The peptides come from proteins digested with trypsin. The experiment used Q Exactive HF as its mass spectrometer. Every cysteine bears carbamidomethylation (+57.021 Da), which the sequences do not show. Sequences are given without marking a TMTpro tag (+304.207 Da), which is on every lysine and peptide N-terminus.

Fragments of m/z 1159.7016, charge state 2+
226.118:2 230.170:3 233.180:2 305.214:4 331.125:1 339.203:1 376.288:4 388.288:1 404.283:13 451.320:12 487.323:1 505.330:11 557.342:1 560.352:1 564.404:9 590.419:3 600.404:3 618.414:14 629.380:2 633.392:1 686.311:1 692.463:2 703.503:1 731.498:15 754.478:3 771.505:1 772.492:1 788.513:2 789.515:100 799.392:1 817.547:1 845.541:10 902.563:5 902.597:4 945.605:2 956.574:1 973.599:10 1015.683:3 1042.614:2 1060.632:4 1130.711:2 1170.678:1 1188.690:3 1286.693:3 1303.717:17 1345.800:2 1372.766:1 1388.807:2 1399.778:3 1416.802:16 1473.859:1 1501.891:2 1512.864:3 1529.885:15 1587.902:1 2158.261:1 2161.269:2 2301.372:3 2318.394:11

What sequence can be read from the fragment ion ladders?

The precursor's neutral mass is 2317.389 Da, given m/z 1159.7016 and charge 2+.

y ions: C-terminus first, starting mass water plus a proton (19.018):
y1 451.320: +432.302 = K(+304.21)
y2 564.404: +113.084 = L/I
y3 692.463: +128.059 = Q
y4 789.515: +97.052 = P
y5 902.597: +113.082 = L/I
y6 1015.683: +113.086 = L/I
y7 1130.711: +115.028 = D
y9 1345.800: +215.089 = possibly N + T, or Q + S (order not shown)
y? 1473.859: +128.059 = possibly Q, or A + G (order not shown)
y? 1587.902: +114.043 = N
From the last y ion up to MH+: 730.49 = a gap that this step does not resolve

b series, N-terminal residue first, counted from a proton (1.007):
b1 404.283: +403.276 = V with the terminal +304.21
b2 505.330: +101.047 = T
b3 618.414: +113.084 = L/I
b4 731.498: +113.084 = L/I
b5 845.541: +114.043 = N
b6 902.563: +57.022 = G
b7 973.599: +71.036 = A
b8 1060.632: +87.033 = S
b9 1188.690: +128.058 = Q
b10 1303.717: +115.027 = D
b11 1416.802: +113.085 = L/I
b12 1529.885: +113.083 = L/I

The matched peptide is VTILNGASQDLIPQLK, calculated mass 2317.387 Da. The ladders do not distinguish L from I.

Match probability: 99%
Fragment ions: 226.118 = int PQ | 305.214 = tag ion | 331.125 = int SQD | 339.203 = int IPQ | 376.288 = a1 | 404.283 = b1 | 451.320 = y1 | 487.323 = b2-H2O | 505.330 = b2 | 564.404 = y2 | 590.419 = a3 | 600.404 = b3-H2O | 618.414 = b3 | 692.463 = y3 | 703.503 = a4 | 731.498 = b4 | 771.505 = y4-H2O | 772.492 = y4-NH3 | 789.515 = y4 | 817.547 = a5 | 845.541 = b5 | 902.563 = b6 | 902.597 = y5 | 945.605 = a7 | 956.574 = b7-NH3 | 973.599 = b7 | 1015.683 = y6 | 1042.614 = b8-H2O | 1060.632 = b8 | 1130.711 = y7 | 1170.678 = b9-H2O | 1188.690 = b9 | 1286.693 = b10-NH3 | 1303.717 = b10 | 1345.800 = y9 | 1388.807 = a11 | 1399.778 = b11-NH3 | 1416.802 = b11 | 1473.859 = y11 | 1501.891 = a12 | 1512.864 = b12-NH3 | 1529.885 = b12 | 1587.902 = y12 | 2318.394 = precursor